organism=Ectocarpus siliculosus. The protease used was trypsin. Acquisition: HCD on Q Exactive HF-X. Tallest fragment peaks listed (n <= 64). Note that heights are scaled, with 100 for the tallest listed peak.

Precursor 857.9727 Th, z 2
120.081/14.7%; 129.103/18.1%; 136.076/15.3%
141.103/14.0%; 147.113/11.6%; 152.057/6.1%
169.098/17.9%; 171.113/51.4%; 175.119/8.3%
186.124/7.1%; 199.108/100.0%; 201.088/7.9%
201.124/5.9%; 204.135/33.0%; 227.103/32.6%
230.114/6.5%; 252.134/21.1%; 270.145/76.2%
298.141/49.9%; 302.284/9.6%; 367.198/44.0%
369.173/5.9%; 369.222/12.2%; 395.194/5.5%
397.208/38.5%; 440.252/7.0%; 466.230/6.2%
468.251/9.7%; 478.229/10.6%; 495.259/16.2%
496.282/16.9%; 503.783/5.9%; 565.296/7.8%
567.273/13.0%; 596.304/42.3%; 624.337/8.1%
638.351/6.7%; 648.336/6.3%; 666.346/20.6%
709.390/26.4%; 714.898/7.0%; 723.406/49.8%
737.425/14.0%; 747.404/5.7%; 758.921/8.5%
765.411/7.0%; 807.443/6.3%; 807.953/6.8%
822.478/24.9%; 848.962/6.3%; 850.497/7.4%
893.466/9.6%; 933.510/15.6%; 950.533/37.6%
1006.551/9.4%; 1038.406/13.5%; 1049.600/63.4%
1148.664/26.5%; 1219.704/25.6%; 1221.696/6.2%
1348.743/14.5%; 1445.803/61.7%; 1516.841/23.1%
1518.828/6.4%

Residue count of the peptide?
The peptide is 16 residues long.

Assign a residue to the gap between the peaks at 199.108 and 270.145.
The gap equals 71.037 and corresponds to alanine (A), which has a residue mass of 71.037.

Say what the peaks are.
199.108 -> b2 | 270.145 -> b3 | 1049.600 -> y9 | 1445.803 -> y13 | 171.113 -> a2 | 298.141 -> int. APE | 723.406 -> y13(2+) | 367.198 -> b4 | 596.304 -> y5 | 397.208 -> int. PEAV | 950.533 -> y8 | 204.135 -> y2 | 227.103 -> int. PE | 1148.664 -> y10 | 709.390 -> y6 | 1219.704 -> y11 | 822.478 -> y7 | 1516.841 -> y14 | 252.134 -> b3-H2O | 666.346 -> b7 | 129.103 -> y1-H2O | 169.098 -> int. PA | 495.259 -> y4 | 933.510 -> y8-NH3 | 136.076 -> Imm-Y | 1348.743 -> b13 | 737.425 -> a8 | 141.103 -> int. PA-CO | 567.273 -> b6 | 147.113 -> y1 | 478.229 -> b5-H2O | 893.466 -> b9 | 1006.551 -> b10 | 758.921 -> y14(2+) | 624.337 -> int. PEAVVQ | 201.088 -> int. EA | 565.296 -> int. PAPEAV | 186.124 -> y2-H2O | 765.411 -> b8 | 714.898 -> y13-NH3(2+) | 638.351 -> a7 | 230.114 -> int. TQ | 648.336 -> b7-H2O | 807.443 -> y15(2+) | 848.962 -> prec-H2O(2+) | 466.230 -> int. PAPEA | 747.404 -> b8-H2O | 395.194 -> int. PAPE

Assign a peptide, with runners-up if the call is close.
TPAPEAVVQLLTQYGK, probability 0.99

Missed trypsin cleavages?
None.

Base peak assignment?
The signal at m/z 199.108 corresponds to b2, namely the first 2 residues (TP), charge 1+.

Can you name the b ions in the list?
b2, b3, b4, b6, b7, b8, b9, b10 and b13.